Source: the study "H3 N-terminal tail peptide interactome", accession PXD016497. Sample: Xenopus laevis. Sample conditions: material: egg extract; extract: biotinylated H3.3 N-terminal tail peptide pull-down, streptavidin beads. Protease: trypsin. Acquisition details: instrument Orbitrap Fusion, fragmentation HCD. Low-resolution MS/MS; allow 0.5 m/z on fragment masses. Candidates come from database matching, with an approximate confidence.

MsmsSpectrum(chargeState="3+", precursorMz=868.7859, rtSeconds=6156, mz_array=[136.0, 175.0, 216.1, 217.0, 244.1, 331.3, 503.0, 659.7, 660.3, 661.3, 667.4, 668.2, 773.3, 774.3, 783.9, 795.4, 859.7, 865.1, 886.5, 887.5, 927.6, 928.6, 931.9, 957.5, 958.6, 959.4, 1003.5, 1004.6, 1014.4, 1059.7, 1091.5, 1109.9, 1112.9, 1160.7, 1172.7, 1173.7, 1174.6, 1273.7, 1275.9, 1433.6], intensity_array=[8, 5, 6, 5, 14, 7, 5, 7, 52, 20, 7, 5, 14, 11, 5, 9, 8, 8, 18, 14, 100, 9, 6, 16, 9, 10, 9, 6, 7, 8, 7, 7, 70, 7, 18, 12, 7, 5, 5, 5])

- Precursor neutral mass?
  First m/z − 1.00728, then × 3: 2603.336 Da.

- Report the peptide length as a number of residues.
  23 amino acid residues.

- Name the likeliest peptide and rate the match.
  ESNPPHSDLLQDVNTALIPFLQR
Certainty: firm

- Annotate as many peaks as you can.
  175.0 y1 | 660.3 y5 | 661.3 y5 iso1 | 667.4 b12²⁺ | 773.3 y6 | 859.7 b16²⁺ | 886.5 y7 | 957.5 y8 | 958.6 y8 iso1 | 959.4 b9-H2O | 1172.7 y10 | 1173.7 y10 iso1

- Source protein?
  Cysteine--tRNA ligase, cytoplasmic (cars1, Q7ZWR2), residues 116 to 138 (other genes whose proteins hold it: 1).

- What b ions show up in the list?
  b12 and b16.

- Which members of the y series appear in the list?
  y1, y5, y6, y7, y8 and y10.

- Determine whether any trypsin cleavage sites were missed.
  No.